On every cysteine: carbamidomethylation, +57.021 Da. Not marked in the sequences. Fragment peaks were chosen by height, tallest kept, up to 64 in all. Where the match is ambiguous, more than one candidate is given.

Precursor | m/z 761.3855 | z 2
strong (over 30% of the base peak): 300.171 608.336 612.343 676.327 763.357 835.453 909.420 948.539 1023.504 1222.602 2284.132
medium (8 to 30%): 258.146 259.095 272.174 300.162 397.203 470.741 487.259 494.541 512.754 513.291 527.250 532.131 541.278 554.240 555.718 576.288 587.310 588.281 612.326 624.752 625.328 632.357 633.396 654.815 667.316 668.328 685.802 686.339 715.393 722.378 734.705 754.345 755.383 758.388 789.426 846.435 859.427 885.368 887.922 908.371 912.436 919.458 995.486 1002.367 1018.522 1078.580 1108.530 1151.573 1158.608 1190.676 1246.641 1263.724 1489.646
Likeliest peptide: LWAQLFSPGVEM[+15.9949]K
Estimated confidence: 99%
Could also be: nothing close
PTMs: oxidation on M12; Monoisotopic mass: 1520.7697 Da; Precursor mass error: -8.7 ppm; Intensity explained: 33%; Bond coverage: 6 of 12; Protein: Uncharacterized protein KIAA2013 homolog (Q2KHV9); Protein positions: 337-349; Measured neutral mass: 1520.756 Da; Residues the ladder does not order: L1-W2, P8-K13
Peak labels: 676.327 (y6); 763.357 (y7); 1023.504 (y9); 1151.573 (y10); 576.288 (y10^2+); 1222.602 (y11); 300.171 (b2); 612.343 (b5); 846.435 (b7); 612.326 (y6-CH4SO); 1158.608 (y11-CH4SO); 272.174 (a2)
Likely also present: EEALELINGYIQK (2+), giving 608.336 (y5); 722.378 (y6); 835.453 (y7); 948.539 (y8)

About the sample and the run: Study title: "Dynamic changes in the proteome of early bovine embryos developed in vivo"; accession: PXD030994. Sampled organism(s): Bos taurus. Proteins were digested with trypsin. Acquisition was done on timsTOF Pro.